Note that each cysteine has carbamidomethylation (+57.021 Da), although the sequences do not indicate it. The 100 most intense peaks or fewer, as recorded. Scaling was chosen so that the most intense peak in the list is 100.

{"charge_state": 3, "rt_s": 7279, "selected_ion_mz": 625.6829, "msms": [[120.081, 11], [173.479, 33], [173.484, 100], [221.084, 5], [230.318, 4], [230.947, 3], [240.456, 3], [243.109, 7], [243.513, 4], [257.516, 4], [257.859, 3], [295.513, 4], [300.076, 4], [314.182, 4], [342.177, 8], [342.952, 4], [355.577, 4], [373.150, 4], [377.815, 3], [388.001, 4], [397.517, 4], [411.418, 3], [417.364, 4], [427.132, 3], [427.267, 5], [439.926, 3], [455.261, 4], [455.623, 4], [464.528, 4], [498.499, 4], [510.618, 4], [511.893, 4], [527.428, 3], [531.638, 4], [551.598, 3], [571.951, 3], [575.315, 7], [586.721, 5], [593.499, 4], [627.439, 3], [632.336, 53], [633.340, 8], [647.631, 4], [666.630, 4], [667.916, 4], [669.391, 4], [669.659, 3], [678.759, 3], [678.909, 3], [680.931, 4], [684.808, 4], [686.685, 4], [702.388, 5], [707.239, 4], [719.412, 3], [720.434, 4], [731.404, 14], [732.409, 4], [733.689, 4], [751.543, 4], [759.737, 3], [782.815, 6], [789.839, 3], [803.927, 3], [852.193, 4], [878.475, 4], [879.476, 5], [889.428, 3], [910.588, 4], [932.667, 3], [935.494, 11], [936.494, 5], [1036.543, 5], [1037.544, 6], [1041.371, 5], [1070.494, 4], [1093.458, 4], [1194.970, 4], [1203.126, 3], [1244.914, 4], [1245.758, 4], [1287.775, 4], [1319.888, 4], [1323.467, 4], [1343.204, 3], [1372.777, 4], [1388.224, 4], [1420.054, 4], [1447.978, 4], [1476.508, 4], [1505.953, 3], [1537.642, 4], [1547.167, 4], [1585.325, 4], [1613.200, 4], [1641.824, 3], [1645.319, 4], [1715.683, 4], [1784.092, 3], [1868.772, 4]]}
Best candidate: GANVLLTGITGFVGSELAR
Chance of being right: 99%
Modifications: none
Elemental formula: C83H139N23O26
Precursor error: +0.4 ppm
Order not shown by the fragments: G1-N3, L6-T7, G8-I9, S15-R19
Annotated peaks: 575.315 is y5, 632.336 is y6, 731.404 is y7, 878.475 is y8, 935.494 is y9, 1036.543 is y10, 243.109 is b3, 342.177 is b4, 455.261 is b5, 669.391 is b7, 314.182 is a4, 427.267 is a5, 120.081 is Imm-F, 633.340 is y6 isotope, 732.409 is y7 isotope, 879.476 is y8 isotope, 936.494 is y9 isotope, 1037.544 is y10 isotope

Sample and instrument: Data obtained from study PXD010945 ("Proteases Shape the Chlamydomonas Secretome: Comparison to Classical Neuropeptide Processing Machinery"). Organism of origin: Chlamydomonas reinhardtii. The sample: material: soluble secretome of mating gametes; extract: SDS-PAGE gel slice, tryptic digest. The digest was prepared with trypsin. Fragmentation by HCD; spectra measured on Orbitrap Fusion.